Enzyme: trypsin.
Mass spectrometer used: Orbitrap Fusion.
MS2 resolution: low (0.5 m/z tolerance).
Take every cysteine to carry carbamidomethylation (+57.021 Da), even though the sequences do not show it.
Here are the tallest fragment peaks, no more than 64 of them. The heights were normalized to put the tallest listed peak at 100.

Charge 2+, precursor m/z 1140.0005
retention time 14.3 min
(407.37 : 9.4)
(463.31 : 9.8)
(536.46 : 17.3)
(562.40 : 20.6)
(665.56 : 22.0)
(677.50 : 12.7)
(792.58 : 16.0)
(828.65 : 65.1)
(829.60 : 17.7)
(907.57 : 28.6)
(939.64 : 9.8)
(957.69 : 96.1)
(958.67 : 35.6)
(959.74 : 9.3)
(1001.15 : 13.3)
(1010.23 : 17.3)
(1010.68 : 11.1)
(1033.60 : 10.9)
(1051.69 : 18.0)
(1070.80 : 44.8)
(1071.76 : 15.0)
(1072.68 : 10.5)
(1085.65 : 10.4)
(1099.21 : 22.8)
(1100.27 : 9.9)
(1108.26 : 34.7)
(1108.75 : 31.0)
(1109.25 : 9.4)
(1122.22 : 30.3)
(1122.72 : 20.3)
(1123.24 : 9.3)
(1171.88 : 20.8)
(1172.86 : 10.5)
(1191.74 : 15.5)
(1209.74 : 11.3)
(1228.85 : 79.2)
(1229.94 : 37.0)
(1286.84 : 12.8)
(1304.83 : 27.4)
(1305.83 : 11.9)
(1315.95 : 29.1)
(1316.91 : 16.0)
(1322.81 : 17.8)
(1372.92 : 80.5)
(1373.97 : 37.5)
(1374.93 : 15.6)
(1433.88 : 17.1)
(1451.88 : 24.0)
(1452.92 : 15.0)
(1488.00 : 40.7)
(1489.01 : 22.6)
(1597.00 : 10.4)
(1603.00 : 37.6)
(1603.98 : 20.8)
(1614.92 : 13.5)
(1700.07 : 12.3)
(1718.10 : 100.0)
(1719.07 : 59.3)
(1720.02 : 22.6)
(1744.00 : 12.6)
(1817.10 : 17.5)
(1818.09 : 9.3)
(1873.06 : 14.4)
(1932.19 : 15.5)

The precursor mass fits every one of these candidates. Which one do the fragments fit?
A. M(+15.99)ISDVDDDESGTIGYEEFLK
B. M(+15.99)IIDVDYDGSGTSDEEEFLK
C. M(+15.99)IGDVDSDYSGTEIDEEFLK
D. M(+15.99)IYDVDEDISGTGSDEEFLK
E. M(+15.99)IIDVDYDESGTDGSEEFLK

Answer: A
Number of matched b and y ions: 22 for A, 7 for B, 9 for C, 7 for D and 7 for E.

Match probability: 0.98
Peak identities:
mz,ion
407.37,y3+
536.46,y4+
665.56,y5+
828.65,y6+
1372.92,y12+
1488.00,y13+
1603.00,y14+
1718.10,y15+
1817.10,y16+
1932.19,y17+
1010.23,y18++
463.31,b4+
562.40,b5+
677.50,b6+
792.58,b7+
907.57,b8+
1451.88,b14+
1614.92,b15+
1744.00,b16+
1873.06,b17+
1433.88,b14-H2O+
1597.00,b15-H2O+
829.60,y6+ iso1
1373.97,y12+ iso1
1452.92,b14+ iso1
1489.01,y13+ iso1
1603.98,y14+ iso1
1719.07,y15+ iso1
1818.09,y16+ iso1